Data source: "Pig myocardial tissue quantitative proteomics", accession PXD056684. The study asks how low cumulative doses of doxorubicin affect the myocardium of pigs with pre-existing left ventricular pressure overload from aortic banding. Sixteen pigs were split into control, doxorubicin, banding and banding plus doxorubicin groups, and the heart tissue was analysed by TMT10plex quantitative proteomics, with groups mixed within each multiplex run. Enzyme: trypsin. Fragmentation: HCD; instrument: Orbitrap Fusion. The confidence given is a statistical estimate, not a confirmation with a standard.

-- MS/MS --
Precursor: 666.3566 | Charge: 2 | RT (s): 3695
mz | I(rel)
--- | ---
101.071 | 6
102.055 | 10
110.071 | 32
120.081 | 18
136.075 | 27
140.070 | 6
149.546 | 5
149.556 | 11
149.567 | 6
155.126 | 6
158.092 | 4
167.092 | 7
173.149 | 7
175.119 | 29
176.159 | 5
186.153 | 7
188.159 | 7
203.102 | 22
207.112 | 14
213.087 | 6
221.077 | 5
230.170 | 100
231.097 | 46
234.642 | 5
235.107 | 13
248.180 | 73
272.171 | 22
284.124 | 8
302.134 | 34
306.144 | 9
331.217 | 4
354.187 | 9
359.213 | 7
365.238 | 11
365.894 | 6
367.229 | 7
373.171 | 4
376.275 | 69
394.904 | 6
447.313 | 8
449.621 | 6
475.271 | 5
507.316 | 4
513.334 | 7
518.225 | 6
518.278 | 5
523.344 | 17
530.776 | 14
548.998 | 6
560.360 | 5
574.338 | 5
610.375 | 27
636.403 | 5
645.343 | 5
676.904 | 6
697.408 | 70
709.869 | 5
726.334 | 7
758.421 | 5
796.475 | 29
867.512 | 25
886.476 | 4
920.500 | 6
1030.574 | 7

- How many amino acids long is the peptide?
  Its length is 10 residues.

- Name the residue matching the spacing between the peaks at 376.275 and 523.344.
  It works out to 147.069, which fits phenylalanine (F) (residue mass 147.068).

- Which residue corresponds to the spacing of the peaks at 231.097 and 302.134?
  The residue mass of alanine (A) is 71.037, which matches the gap of 71.037.

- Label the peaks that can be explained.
  * 376.275 = y_1 +K[+229.1629]
* 523.344 = y_2 +F
* 610.375 = y_3 +S
* 697.408 = y_4 +S
* 796.475 = y_5 +V
* 867.512 = y_6 +A
* 1030.574 = y_7 +Y
* 231.097 = b_2 +TE
* 302.134 = b_3 +A
* 213.087 = b_2-H2O
* 284.124 = b_3-H2O
* 518.225 = b_5-H2O
* 203.102 = a_2
* 207.112 = AY-CO internal
* 235.107 = AY internal
* 306.144 = AYA internal
* 102.055 = E immonium
* 120.081 = F immonium
* 136.075 = Y immonium
* 230.170 = cleaved tag

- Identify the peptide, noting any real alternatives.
    TEAYAVSSFK[+229.1629] [99%]